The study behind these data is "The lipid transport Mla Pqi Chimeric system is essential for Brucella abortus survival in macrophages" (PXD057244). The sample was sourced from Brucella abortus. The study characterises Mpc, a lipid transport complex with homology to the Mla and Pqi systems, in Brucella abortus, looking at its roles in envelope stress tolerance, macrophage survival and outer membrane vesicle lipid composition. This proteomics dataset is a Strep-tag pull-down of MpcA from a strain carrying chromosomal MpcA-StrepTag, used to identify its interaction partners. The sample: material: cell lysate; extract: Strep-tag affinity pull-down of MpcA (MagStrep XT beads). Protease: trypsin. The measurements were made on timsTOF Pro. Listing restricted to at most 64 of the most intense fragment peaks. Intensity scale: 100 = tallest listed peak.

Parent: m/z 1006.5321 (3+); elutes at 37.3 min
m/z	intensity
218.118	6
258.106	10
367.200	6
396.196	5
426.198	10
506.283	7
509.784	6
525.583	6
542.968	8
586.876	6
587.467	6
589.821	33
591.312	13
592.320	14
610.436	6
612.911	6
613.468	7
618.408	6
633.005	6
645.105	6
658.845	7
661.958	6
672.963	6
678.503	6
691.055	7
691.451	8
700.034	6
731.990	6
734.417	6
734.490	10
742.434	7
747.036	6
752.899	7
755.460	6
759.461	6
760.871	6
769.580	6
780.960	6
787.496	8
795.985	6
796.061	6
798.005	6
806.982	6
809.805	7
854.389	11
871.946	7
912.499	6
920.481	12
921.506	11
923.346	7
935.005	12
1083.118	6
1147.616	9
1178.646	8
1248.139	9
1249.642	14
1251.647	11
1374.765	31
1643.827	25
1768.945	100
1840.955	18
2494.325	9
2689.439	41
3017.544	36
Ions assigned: 1768.945 = y18 | 2689.439 = y27 | 589.821 = y12++ | 1374.765 = y14 | 1643.827 = b17 | 1249.642 = b13 | 591.312 = PPAEPV internal | 920.481 = b19++ | 854.389 = b9 | 258.106 = b3 | 426.198 = b5 | 1178.646 = y12
Best candidate: DAAAPVEAEKPAVPPAEPVPAPVVAAEPEAK - weak, 60% or none of these - weak, 40%
Precursor neutral mass: 3016.574 Da